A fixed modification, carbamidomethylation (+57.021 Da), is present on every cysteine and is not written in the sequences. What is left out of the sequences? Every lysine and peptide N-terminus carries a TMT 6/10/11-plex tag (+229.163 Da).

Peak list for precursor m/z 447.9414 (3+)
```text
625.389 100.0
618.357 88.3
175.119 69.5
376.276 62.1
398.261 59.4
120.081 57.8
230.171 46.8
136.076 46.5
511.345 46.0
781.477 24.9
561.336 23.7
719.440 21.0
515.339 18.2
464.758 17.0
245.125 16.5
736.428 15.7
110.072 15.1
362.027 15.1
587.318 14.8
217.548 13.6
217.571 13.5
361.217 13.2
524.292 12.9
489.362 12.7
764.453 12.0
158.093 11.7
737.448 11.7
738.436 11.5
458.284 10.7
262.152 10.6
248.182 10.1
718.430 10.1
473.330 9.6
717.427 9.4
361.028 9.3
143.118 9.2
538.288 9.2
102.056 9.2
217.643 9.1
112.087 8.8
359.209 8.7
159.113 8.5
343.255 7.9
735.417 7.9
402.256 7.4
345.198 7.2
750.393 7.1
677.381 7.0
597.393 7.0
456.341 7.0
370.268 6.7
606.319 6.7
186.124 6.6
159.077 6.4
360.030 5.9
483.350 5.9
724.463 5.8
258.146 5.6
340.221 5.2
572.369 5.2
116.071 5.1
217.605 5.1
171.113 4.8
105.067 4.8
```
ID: PAINVGLSVSR (0.99)
Matched intensity: 51%
Backbone bonds with an ion: 8 of 10
Measured neutral mass: 1340.802 Da
Order not fixed by the main ion series: P1-A2, L7-S8
Peak annotations:
```text
625.389 100.0 "b_4"
618.357 88.3 "y_6"
175.119 69.5 "y_1"
376.276 62.1 "unknown"
398.261 59.4 "b_2"
120.081 57.8 "unknown"
230.171 46.8 "tag ion"
136.076 46.5 "unknown"
511.345 46.0 "b_3"
781.477 24.9 "b_6"
561.336 23.7 "y_5"
719.440 21.0 "unknown"
515.339 18.2 "unknown"
464.758 17.0 "unknown"
245.125 16.5 "y_2-NH3"
736.428 15.7 "unknown"
110.072 15.1 "unknown"
362.027 15.1 "unknown"
587.318 14.8 "unknown"
217.548 13.6 "unknown"
217.571 13.5 "unknown"
361.217 13.2 "y_3"
524.292 12.9 "unknown"
489.362 12.7 "unknown"
764.453 12.0 "b_6-NH3"
158.093 11.7 "y_1-NH3"
737.448 11.7 "unknown"
738.436 11.5 "unknown"
458.284 10.7 "unknown"
262.152 10.6 "y_2"
248.182 10.1 "unknown"
718.430 10.1 "unknown"
473.330 9.6 "unknown"
717.427 9.4 "y_7"
361.028 9.3 "unknown"
143.118 9.2 "internal GL-CO"
538.288 9.2 "unknown"
102.056 9.2 "unknown"
217.643 9.1 "unknown"
112.087 8.8 "R-NH3 immonium"
359.209 8.7 "unknown"
159.113 8.5 "unknown"
343.255 7.9 "unknown"
735.417 7.9 "unknown"
402.256 7.4 "unknown"
345.198 7.2 "unknown"
750.393 7.1 "unknown"
677.381 7.0 "unknown"
597.393 7.0 "a_4"
456.341 7.0 "unknown"
370.268 6.7 "a_2"
606.319 6.7 "unknown"
186.124 6.6 "unknown"
159.077 6.4 "unknown"
360.030 5.9 "unknown"
483.350 5.9 "a_3"
724.463 5.8 "b_5"
258.146 5.6 "internal GLS"
340.221 5.2 "unknown"
572.369 5.2 "unknown"
116.071 5.1 "unknown"
217.605 5.1 "unknown"
171.113 4.8 "internal GL"
105.067 4.8 "unknown"
```

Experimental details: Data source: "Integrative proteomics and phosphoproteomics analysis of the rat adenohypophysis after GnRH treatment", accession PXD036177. This sample is of Rattus norvegicus origin. Experimental condition: material: adenohypophysis; multiplexed conditions: negative control and GnRH (gonadorelin) treated. Digestion enzyme: trypsin. Instrument used: Q Exactive HF. Fragmentation used: HCD.